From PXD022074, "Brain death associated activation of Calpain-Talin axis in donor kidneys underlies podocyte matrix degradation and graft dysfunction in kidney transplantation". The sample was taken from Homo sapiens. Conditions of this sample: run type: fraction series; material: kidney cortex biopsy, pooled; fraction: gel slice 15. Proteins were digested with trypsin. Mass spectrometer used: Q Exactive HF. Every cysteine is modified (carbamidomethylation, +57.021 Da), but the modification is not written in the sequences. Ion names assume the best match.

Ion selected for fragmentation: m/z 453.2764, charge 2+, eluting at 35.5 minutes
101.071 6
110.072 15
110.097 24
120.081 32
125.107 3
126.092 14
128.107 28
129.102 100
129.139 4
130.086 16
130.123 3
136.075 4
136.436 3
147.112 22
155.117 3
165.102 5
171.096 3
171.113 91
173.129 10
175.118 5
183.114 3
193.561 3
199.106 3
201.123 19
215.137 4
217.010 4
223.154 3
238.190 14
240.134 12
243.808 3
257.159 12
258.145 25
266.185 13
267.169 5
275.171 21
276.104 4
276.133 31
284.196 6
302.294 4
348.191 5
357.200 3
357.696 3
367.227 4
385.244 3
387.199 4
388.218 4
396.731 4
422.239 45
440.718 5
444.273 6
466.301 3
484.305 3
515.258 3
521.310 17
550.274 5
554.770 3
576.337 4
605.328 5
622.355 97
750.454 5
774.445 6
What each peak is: y1 at 147.112; y2 at 275.171; y3 at 422.239; y4 at 521.310; y5 at 622.355; y6 at 750.454; b2 at 284.196; b3 at 385.244; y1-H2O at 129.102; y1-NH3 at 130.086; y2-H2O at 257.159; y2-NH3 at 258.145; y5-NH3 at 605.328; b2-H2O at 266.185; b2-NH3 at 267.169; b4-H2O at 466.301; a1 at 128.107; precursor-H2O(2+) at 444.273; int(TV-CO) at 173.129; int(TV-H2O) at 183.114; int(TV) at 201.123; int(FQ) at 276.133; int(TVF) at 348.191; immonium Q at 101.071; immonium F at 120.081
Proposed sequence: (ac)-LKTVFQK
Posterior probability: 0.85
Calculated monoisotopic mass: 904.5382 Da
Error: +0.0 ppm
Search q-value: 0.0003
Protein match: Acetyl-CoA acetyltransferase, mitochondrial (ACAT1, P24752)
Organism: Homo sapiens
Neutral mass: 904.538 Da
Stretches of unproven order: none